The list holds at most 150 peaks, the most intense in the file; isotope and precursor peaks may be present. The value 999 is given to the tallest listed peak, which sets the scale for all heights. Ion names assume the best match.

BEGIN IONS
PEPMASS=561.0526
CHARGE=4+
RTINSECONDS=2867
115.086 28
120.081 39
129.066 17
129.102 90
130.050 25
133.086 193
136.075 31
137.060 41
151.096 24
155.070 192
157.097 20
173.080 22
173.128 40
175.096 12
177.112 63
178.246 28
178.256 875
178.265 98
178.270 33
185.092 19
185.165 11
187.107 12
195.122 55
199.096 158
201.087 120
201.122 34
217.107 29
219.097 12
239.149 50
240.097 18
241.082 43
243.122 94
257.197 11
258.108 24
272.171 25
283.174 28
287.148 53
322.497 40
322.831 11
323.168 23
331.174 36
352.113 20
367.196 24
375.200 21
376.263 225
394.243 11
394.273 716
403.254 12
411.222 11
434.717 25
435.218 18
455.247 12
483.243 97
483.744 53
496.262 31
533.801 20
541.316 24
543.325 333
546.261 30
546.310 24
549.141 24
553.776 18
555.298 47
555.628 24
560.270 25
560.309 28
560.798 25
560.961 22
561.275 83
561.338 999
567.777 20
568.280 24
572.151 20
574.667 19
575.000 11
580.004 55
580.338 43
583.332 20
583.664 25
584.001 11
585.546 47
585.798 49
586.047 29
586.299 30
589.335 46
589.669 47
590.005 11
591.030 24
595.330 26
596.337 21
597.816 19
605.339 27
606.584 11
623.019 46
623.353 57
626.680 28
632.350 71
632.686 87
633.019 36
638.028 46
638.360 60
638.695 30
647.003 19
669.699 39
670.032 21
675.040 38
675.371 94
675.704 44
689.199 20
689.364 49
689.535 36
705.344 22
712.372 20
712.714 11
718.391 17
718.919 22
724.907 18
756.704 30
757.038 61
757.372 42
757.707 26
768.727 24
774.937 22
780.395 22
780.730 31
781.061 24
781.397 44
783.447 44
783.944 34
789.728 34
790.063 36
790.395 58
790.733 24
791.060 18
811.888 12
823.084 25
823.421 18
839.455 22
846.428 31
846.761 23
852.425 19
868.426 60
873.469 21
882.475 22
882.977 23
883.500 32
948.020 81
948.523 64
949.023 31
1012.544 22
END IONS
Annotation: imm. F at 120.081 | b2++ at 129.102 | y2-H2O at 201.087 | y2 at 219.097 | b2 at 257.197 | b7++ at 403.254 | b15+++ at 589.335 | b15+++ isotope at 589.669 | b15+++ 2nd isotope at 590.005 | b10++ at 605.339 | b16+++ at 632.350 | b16+++ isotope at 632.686 | b16+++ 2nd isotope at 633.019 | b17+++ at 675.040 | b12++ at 718.919 | b13++ at 783.447 | b13++ isotope at 783.944 | b15++ at 883.500 | b16++ at 948.020 | b16++ isotope at 948.523 | b16++ 2nd isotope at 949.023
Candidate: KKAVIQHFQEKVESLEQEA (fairly high)
Chemical formula: C99H161N27O32; Calculated mass: 2240.1801 Da; Error: +0.5 ppm; Protein: Amyloid-beta precursor protein (APP, P05067); Position in protein: 428-446; Taxon: Homo sapiens; Stretches of unproven order: A3-H7, F8-E10, K11-V12, S14-L15, E18-A19

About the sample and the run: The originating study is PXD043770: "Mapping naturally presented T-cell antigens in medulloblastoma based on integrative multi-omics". The sample was taken from Homo sapiens. Recorded for this sample: material: brain tumor tissue; clinical group: medulloblastoma; extract: HLA class II immunoprecipitation (Tü39 and L243). There was no protease digestion in this experiment. Precursors were fragmented using HCD; instrument: Orbitrap Fusion Lumos.